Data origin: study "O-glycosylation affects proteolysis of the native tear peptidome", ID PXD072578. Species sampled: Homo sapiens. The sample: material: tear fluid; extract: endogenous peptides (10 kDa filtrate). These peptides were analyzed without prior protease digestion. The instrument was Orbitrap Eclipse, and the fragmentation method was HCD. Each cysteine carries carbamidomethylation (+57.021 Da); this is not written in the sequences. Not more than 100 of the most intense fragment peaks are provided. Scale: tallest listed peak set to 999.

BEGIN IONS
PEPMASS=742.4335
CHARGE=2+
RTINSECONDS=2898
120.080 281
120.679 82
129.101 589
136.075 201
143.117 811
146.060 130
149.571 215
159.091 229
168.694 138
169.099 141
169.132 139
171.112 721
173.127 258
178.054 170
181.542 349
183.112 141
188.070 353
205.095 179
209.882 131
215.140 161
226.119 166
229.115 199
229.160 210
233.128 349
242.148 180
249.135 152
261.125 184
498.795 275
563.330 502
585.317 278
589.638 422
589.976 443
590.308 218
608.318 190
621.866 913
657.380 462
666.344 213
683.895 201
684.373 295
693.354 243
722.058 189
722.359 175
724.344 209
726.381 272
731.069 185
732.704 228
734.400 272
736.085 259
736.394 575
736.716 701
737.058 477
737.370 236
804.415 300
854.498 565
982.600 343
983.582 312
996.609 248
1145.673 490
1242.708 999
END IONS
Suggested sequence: GLAPYKLRPVAAEV
Confidence: 0.99
PTMs: none
Molecular formula: C69H114N18O18
Theoretical neutral mass: 1482.8558 Da
Precursor error: -2.3 ppm
Backbone bonds with an ion: 8 of 13
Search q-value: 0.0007
Protein's organism: Homo sapiens
Peak assignments:
y11 1242.708
y11^2 621.866
a2 143.117
b2 171.112
y8 854.498
y10 1145.673
y12^2 657.380
y9 982.600
y6 585.317
b9^2 498.795
b9 996.609
immonium Y 136.075
b13^2 683.895
y2-H2O 229.115
b3 242.148